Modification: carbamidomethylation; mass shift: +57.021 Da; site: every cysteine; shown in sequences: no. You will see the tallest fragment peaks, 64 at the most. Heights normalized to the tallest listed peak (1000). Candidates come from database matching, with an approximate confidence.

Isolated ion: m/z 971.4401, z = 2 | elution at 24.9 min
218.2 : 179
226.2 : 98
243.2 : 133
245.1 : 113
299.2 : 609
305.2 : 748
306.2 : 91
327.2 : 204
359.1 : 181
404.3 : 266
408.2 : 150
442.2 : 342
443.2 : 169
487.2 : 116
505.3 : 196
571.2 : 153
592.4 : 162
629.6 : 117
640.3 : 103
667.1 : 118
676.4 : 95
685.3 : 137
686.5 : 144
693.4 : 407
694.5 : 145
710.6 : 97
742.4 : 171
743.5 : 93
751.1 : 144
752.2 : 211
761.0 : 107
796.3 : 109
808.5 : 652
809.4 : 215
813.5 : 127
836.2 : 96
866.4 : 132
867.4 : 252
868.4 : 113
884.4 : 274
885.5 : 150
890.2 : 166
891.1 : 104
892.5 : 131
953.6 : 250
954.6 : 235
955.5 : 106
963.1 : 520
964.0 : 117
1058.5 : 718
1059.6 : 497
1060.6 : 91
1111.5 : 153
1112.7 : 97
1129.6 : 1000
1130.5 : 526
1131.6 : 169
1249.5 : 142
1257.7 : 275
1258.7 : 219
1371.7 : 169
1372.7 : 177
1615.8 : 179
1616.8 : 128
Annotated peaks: 1129.6 = y(11), 305.2 = y(3), 1058.5 = y(10), 808.5 = y(8), 299.2 = a(2), 1130.5 = y(11)+i, 1059.6 = y(10)+i, 693.4 = y(7), 442.2 = b(3), 1257.7 = y(12), 884.4 = b(7), 404.3 = y(4), 867.4 = b(7)-NH3, 953.6 = y(9)-H2O or b(8)-H2O, 1258.7 = y(12)+i, 809.4 = y(8)+i, 327.2 = b(2), 505.3 = y(5), 218.2 = y(2), 1615.8 = y(15), 1372.7 = y(13)+i, 1371.7 = y(13), 890.2 = y(16)^2, 592.4 = y(6), 571.2 = b(4), 1111.5 = y(11)-H2O, 885.5 = b(7)+i, 694.5 = y(7)+i, 751.1 = y(14)^2, 686.5 = y(13)^2, 1249.5 = b(10), 685.3 = b(5), 866.4 = b(7)-H2O, 1616.8 = y(15)+i, 813.5 = b(6), 629.6 = y(12)^2, 868.4 = b(7)-NH3+i, 796.3 = b(6)-NH3, 1112.7 = y(11)-H2O+i, 676.4 = y(7)-NH3
Peptide: YYDENKASYDTSTVSAK
P(correct): 0.99
Modifications: none
Formula: C84H124N20O33
Theoretical neutral mass: 1940.8640 Da
Share of listed intensity explained: 75%
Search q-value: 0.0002
Residues the ladder does not order: S8-Y9, A16-K17

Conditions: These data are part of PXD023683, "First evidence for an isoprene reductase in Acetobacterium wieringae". Recorded for this sample: organism: enrichment culture (Acetobacterium wieringae and Comamonas sp.); material: cells; medium: H2/bicarbonate minimal medium; treatment: isoprene; time: 10 days. Proteolysis: trypsin. The instrument in this experiment was Orbitrap Fusion Lumos; ions were fragmented by HCD. MS2 resolution: low (0.5 m/z tolerance).